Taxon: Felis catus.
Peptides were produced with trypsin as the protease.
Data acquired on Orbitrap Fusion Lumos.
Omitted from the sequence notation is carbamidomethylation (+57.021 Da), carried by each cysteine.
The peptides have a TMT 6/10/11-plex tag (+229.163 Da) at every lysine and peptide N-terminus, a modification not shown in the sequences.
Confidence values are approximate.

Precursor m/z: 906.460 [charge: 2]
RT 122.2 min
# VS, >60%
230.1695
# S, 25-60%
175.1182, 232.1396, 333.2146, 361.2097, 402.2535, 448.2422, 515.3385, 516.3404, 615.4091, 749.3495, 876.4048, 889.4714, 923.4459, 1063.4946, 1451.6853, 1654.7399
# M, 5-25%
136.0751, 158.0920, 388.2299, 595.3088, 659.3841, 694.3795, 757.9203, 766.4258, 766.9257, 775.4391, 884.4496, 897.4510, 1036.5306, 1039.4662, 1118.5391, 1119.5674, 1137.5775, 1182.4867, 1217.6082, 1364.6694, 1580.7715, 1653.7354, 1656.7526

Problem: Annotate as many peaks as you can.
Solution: 158.0920 = y1-NH3, 175.1182 = y1, 230.1695 = tag ion, 232.1396 = y2, 333.2146 = a1, 361.2097 = b1, 448.2422 = b2, 595.3088 = b3, 694.3795 = b4, 889.4714 = y8, 897.4510 = precursor-H2O++, 923.4459 = b6, 1036.5306 = b7, 1118.5391 = y10, 1119.5674 = b8-H2O, 1137.5775 = b8, 1217.6082 = y11, 1364.6694 = y12, 1580.7715 = b12

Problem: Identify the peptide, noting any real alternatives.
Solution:
* MSFVNDLTVTQDGR (0.99)
Further peaks fit a co-eluting peptide: MLCDSWCIEAAAR [z=2] - 388.2299 = y4, 749.3495 = b4, 1063.4946 = y9, 1182.4867 = b7